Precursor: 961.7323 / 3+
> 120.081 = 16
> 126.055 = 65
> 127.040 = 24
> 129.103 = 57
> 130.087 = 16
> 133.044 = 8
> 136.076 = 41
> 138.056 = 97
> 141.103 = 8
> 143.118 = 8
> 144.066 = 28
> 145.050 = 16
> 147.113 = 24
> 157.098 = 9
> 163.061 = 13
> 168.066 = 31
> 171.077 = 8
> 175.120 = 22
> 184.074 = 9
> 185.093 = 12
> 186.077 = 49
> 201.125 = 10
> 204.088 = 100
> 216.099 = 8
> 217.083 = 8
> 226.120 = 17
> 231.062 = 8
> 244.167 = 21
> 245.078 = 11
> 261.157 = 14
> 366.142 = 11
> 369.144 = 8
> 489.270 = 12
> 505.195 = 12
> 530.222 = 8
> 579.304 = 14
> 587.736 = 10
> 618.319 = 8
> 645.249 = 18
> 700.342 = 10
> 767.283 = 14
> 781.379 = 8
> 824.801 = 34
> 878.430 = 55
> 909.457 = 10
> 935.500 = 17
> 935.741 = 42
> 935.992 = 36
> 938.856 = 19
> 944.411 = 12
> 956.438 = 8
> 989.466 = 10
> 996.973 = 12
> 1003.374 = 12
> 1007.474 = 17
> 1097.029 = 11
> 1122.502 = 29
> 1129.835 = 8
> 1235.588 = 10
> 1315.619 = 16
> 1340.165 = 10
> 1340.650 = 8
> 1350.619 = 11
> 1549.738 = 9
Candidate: RANKDDEDDDDEDDLDEPYEDLNK
Reliability: very strong
Theoretical neutral mass: 2882.1486 Da; Share of listed intensity explained: 36%; Order not fixed by the main ion series: R1-D6, E7-D8, E12-D13, D21-L22
Ions assigned: 147.113 = y(1) +K; 261.157 = y(2) +N; 489.270 = y(4) +DL; 618.319 = y(5) +E; 781.379 = y(6) +Y; 878.430 = y(7) +P; 1007.474 = y(8) +E; 1122.502 = y(9) +D; 1235.588 = y(10) +L; 1350.619 = y(11) +D; 700.342 = b(6); 944.411 = b(8) +ED; 530.222 = b(9)++ +D; 587.736 = b(10)++ +D; 645.249 = b(11)++ +D; 767.283 = b(13)++ +ED; 824.801 = b(14)++ +D; 938.856 = b(16)++ +LD; 1003.374 = b(17)++ +E; 129.103 = y(1)-H2O; 130.087 = y(1)-NH3; 989.466 = y(8)-H2O; 505.195 = internal DEPY; 136.076 = imm(Y)

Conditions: Sample from Bombyx mori. Recorded for this sample: extract: HILIC glycopeptide enrichment, trypsin in-solution digest. Protease for the digest: trypsin. Instrument: Q Exactive HF, HCD.